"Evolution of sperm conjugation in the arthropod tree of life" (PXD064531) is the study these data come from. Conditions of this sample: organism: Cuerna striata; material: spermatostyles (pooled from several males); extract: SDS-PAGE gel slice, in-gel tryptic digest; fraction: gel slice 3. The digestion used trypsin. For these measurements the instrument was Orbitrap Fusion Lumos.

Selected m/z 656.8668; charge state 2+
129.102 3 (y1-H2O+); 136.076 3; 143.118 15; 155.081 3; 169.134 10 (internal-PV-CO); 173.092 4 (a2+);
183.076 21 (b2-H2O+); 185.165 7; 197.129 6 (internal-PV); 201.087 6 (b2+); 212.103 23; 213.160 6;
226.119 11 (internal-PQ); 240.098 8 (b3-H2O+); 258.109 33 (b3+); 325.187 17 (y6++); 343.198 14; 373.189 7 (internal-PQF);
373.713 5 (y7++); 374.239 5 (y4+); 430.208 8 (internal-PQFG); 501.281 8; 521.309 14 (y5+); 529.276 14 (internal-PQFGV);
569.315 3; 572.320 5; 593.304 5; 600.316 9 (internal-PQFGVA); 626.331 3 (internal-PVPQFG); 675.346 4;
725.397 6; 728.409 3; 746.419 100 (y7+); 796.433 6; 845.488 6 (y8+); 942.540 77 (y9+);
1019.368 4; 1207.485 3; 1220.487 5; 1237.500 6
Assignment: EAGIPVPQFGVAK
ID confidence: very strong
PTMs: none
From protein: Succinate--CoA ligase [ADP-forming] subunit beta, mitochondrial (g.31321, A0A1B6FWG5)
Protein positions: 54-66
Precursor neutral mass: 1311.719 Da